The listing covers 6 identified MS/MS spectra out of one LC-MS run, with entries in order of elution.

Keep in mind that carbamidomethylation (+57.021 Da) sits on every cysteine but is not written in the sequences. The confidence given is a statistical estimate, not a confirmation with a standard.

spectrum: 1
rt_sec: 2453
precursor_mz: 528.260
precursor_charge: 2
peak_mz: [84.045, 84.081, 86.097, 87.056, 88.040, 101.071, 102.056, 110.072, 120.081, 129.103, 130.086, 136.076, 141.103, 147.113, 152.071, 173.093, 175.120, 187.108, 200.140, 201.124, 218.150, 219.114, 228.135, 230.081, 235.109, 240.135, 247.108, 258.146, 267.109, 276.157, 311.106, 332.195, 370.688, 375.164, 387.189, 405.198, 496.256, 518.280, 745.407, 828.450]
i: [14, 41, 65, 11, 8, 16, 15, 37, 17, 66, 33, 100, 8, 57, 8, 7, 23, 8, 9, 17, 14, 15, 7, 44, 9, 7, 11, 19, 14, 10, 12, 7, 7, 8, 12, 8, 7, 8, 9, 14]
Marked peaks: y1 147.113, y2 276.157, y3 405.198, y4 518.280, y6 745.407, b2 311.106, y1-H2O 129.103, y1-NH3 130.086, y2-H2O 258.146, y3-H2O 387.189, y7-CH4SO 828.450, b2-CH4SO 247.108, b3-CH4SO 375.164, prec-CH4SO(2+) 496.256, internal QV-CO 200.140, internal QV 228.135, E-H2O immonium 84.045, K-NH3 immonium 84.081, L/I immonium 86.097, Q immonium 101.071, E immonium 102.056, Y immonium 136.076
Best match: YM(+15.99)QVLEEK 99%
Precursor neutral mass: 1054.505 Da

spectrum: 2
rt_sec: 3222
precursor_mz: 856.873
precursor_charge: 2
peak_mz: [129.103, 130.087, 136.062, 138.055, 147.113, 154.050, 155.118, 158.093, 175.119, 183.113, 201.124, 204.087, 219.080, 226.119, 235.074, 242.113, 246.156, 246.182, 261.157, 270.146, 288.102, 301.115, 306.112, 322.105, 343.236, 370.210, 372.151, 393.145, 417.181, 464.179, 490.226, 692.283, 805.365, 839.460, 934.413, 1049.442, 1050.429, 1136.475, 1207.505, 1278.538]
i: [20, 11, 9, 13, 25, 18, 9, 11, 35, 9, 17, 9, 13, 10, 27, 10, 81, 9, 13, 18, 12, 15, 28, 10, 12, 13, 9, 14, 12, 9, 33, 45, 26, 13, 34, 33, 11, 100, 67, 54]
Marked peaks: y1 175.119, y2 246.156, y4 490.226, y6 692.283, y7 805.365, y8 934.413, y9 1049.442, y10 1136.475, y11 1207.505, y12 1278.538, b2 201.124, y1-NH3 158.093, b2-H2O 183.113, b3-H2O 270.146, b4-H2O 417.181, internal M(+15.99)A 219.080, internal SM(+15.99) 235.074, internal SM(+15.99)A-H2O 288.102, internal SM(+15.99)A 306.112, internal SSM(+15.99) 322.105, internal SSM(+15.99)A 393.145
Best match: LSSM(+15.99)AASDEISDEDAR 99%
Precursor neutral mass: 1711.731 Da

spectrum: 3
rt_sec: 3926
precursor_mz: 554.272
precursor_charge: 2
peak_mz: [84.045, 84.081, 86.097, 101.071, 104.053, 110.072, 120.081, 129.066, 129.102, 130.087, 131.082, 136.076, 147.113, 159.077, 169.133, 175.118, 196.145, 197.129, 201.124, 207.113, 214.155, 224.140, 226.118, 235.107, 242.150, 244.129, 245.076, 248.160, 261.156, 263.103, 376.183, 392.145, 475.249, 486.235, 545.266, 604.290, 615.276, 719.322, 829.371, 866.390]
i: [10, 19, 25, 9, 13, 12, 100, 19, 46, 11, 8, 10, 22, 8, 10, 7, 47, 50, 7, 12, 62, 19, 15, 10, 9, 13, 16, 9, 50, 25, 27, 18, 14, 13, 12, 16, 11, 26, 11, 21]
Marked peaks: y1 147.113, y2 261.156, y3 376.183, y4 475.249, y5 604.290, y6 719.322, y7 866.390, b2 242.150, y1-H2O 129.102, y1-NH3 130.087, y2-NH3 244.129, b2-H2O 224.140, b4-H2O 486.235, b5-H2O 615.276, b7-H2O 829.371, a1 101.071, a2 214.155, prec-H2O(2+) 545.266, internal FD-CO 235.107, internal DE 245.076, internal FD 263.103, internal FDE 392.145, E-H2O immonium 84.045, K-NH3 immonium 84.081, L/I immonium 86.097, F immonium 120.081
Best match: QIFDEVDNK 99%
Precursor neutral mass: 1106.529 Da

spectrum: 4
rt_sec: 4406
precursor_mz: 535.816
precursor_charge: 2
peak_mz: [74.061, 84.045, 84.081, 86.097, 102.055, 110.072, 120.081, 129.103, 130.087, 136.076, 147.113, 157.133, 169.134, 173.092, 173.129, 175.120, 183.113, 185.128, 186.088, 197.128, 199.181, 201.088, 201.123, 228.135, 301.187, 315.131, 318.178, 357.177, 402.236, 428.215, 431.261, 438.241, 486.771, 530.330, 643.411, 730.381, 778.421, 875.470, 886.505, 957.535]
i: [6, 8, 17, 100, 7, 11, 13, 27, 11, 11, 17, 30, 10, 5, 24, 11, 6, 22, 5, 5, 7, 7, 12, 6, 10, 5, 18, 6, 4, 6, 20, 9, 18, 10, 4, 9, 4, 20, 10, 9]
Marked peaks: y1 147.113, y3 318.178, y4 431.261, y5 530.330, y6 643.411, y8 886.505, y9 957.535, b2 185.128, b4 428.215, y1-H2O 129.103, y1-NH3 130.087, a2 157.133, internal AE-CO 173.092, internal AE 201.088, internal NL 228.135, internal AEN 315.131, internal ENL 357.177, E-H2O immonium 84.045, K-NH3 immonium 84.081, L/I immonium 86.097, E immonium 102.055
Best match: IAENLVIGNK 99%
Precursor neutral mass: 1069.617 Da

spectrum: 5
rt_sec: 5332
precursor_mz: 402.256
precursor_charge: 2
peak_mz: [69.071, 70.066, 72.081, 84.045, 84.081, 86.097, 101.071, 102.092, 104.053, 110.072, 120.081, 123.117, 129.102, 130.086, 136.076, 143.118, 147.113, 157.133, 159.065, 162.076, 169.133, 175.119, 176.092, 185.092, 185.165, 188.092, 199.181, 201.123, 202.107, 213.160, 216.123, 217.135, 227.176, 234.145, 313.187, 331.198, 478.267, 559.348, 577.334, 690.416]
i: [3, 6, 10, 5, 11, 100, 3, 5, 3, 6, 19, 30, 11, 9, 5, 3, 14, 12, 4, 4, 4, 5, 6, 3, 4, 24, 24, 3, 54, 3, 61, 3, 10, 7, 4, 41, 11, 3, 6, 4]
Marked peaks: y1 147.113, y2 234.145, y3 331.198, y4 478.267, y5 577.334, y6 690.416, b2 227.176, y1-H2O 129.102, y1-NH3 130.086, y3-H2O 313.187, a2 199.181, internal PS 185.092, internal LV-CO 185.165, internal LV 213.160, P immonium 70.066, V immonium 72.081, K-NH3 immonium 84.081, L/I immonium 86.097, F immonium 120.081
Best match: ILVFPSK 98%
Precursor neutral mass: 802.497 Da

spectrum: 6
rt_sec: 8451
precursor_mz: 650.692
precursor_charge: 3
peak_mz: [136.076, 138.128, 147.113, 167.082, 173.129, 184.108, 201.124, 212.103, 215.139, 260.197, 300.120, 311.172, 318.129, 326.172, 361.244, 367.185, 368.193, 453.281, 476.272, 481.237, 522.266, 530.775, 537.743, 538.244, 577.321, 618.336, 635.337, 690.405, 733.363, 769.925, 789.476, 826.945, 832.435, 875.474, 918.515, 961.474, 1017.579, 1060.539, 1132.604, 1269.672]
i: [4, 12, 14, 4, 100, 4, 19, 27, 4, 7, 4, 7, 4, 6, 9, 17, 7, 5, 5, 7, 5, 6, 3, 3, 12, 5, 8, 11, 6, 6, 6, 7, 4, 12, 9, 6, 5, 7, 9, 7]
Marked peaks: y1 147.113, y2 260.197, y3 361.244, y4 476.272, y5 577.321, y6 690.405, y7 789.476, y8 918.515, y9 1017.579, y10 1132.604, y11 1269.672, y11(2+) 635.337, y14(2+) 769.925, y15(2+) 826.945, y16(2+) 875.474, b2 201.124, a2 173.129, internal PN-CO 184.108, internal PN 212.103, internal IT 215.139, internal TDT-H2O 300.120, internal VPN 311.172, internal TDT 318.129, internal PNVG 368.193, internal PNVGLH 618.336
Best match: TVPNVGLHDVEVITDTLK 99%
Precursor neutral mass: 1949.054 Da

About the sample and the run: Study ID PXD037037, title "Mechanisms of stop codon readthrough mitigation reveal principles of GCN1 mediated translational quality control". Organisms in this study: Caenorhabditis elegans and Homo sapiens. Worm lysates were used for GFP-Trap or UV-crosslinked biotinylated-probe mRNA pull-down. Bound proteins were digested on-bead with the iST kit (trypsin) and measured label-free on a Q Exactive HF. Protein cleavage by trypsin. Acquisition: HCD on Q Exactive HF.